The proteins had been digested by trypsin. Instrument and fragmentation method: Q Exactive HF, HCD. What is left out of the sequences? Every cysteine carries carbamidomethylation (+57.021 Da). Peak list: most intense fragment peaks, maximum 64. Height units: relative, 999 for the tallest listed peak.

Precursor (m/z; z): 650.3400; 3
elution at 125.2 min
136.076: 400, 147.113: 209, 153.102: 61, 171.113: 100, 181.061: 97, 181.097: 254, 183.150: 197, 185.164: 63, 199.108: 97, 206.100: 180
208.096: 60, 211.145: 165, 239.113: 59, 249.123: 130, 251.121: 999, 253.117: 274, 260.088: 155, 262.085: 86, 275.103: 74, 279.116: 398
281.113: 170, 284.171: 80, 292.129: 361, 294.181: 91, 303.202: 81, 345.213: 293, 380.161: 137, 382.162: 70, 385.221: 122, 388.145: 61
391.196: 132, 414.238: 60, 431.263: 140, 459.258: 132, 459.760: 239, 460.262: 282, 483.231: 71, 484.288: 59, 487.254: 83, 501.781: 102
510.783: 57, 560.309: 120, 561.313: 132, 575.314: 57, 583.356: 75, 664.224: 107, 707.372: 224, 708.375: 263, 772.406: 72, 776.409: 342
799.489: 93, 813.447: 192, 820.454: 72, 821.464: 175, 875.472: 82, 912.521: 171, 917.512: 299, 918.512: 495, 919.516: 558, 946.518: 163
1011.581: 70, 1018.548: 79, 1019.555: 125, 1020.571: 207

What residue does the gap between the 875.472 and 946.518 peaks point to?
The match is alanine (A): gap 71.046, residue mass 71.037.

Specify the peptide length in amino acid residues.
The peptide has 17 residues.

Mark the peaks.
[(147.11, "y1"), (294.18, "y2"), (776.41, "y6"), (875.47, "y7"), (946.52, "y8"), (292.13, "b2"), (391.20, "b3"), (561.31, "b5"), (275.10, "b2-NH3"), (487.25, "b4-NH3"), (136.08, "immonium Y")]

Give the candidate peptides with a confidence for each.
YQVIGDNNVAVPTHFFK - very strong
Apparently also in the isolation window: NM[Oxidation]ETDGFQVVTEVVTHK (3+), giving b2 262.09, y2 284.17, y3 385.22, y4 484.29, y5 583.36, b6 664.22, y7 813.45, y8 912.52, y9 1011.58